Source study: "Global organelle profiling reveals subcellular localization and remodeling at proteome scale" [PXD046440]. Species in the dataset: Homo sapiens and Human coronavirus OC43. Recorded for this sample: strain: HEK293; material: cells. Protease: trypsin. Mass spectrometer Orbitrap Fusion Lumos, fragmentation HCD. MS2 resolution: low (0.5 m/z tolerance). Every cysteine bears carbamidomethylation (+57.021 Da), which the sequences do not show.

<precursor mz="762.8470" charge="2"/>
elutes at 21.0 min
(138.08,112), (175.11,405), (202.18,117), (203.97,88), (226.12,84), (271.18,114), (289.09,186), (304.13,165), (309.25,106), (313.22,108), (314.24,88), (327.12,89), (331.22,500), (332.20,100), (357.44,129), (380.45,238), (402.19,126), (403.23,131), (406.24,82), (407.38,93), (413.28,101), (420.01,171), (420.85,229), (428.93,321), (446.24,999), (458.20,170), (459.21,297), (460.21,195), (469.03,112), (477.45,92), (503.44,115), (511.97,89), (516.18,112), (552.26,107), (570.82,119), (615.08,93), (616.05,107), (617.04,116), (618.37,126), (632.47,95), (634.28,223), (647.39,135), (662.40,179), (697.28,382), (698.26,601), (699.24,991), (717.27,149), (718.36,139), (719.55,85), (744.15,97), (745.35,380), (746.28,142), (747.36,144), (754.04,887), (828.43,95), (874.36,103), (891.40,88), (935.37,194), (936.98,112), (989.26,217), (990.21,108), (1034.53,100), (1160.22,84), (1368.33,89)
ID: SNSMVDVCSVDRR
Confidence: confident
Alternative assignments: nothing close
Modifications: only the fixed ones
Molecular formula: C58H101N21O23S2
Precursor error: -1.7 ppm
Bonds covered: 8 of 12
Species: Homo sapiens
Measured neutral mass: 1523.679 Da
Order taken from the database: S1-N2, V5-D6, V7-C8, S9-V10
What each peak is: 175.11 [y1] | 202.18 [b2] | 271.18 [b3-18] | 289.09 [b3] | 313.22 [y2-18] | 331.22 [y2] | 402.19 [b4-18] | 420.01 [b4] | 446.24 [y3] | 632.47 [y5] | 634.28 [b6] | 662.40 [y11(2+)] | 754.04 [precursor-18(2+)] | 874.36 [y7-17] | 891.40 [y7]